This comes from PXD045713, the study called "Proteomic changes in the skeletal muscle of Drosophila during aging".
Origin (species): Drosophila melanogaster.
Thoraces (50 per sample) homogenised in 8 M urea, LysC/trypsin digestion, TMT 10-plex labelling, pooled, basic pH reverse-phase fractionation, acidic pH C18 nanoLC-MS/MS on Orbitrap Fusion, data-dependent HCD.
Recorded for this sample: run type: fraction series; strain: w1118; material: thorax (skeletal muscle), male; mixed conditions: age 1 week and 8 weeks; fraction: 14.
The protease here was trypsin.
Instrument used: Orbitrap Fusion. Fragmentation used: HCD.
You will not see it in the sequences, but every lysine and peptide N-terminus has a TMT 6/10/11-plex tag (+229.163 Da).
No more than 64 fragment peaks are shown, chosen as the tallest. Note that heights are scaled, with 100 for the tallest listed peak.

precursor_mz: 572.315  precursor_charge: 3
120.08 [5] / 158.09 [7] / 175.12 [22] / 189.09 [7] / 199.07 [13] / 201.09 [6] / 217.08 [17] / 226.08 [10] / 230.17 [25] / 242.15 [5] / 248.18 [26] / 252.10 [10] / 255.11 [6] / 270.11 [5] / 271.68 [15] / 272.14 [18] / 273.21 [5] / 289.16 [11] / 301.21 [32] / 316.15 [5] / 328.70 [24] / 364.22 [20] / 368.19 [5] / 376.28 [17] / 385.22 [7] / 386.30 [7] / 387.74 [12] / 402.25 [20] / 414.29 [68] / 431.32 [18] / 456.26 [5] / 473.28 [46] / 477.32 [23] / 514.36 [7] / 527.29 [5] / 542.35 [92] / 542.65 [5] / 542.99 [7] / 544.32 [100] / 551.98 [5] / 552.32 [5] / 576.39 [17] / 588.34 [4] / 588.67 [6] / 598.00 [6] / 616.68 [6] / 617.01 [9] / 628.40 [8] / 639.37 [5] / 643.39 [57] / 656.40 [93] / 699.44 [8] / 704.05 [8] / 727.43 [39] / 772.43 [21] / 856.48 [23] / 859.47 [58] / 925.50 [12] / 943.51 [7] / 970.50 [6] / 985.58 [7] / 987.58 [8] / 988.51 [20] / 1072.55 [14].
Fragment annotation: 544.32 is y5, 656.40 is b4, 542.35 is b3, 414.29 is b2, 859.47 is y8, 643.39 is y6, 473.28 is y4, 727.43 is b5, 301.21 is b1, 230.17 is intact tag, 856.48 is b6, 175.12 is y1, 772.43 is y7, 402.25 is y3, 988.51 is y9, 272.14 is y2-NH3, 217.08 is int ES, 1072.55 is b8, 199.07 is int ES-H2O, 925.50 is b7-H2O, 289.16 is y2, 628.40 is a4, 699.44 is a5, 158.09 is y1-NH3, 189.09 is int ES-CO, 943.51 is b7, 385.22 is y3-NH3, 514.36 is a3, 386.30 is a2, 970.50 is y9-H2O, 201.09 is int AE, 273.21 is a1, 527.29 is y5-NH3, 456.26 is y4-NH3, 242.15 is int LQ, 639.37 is b4-NH3, 316.15 is int SEV
Assignment: ALQNAESEVAALNR, very strong
Theoretical neutral mass: 1713.9213 Da | Share of listed intensity explained: 76% | Bonds covered: 13 of 13 | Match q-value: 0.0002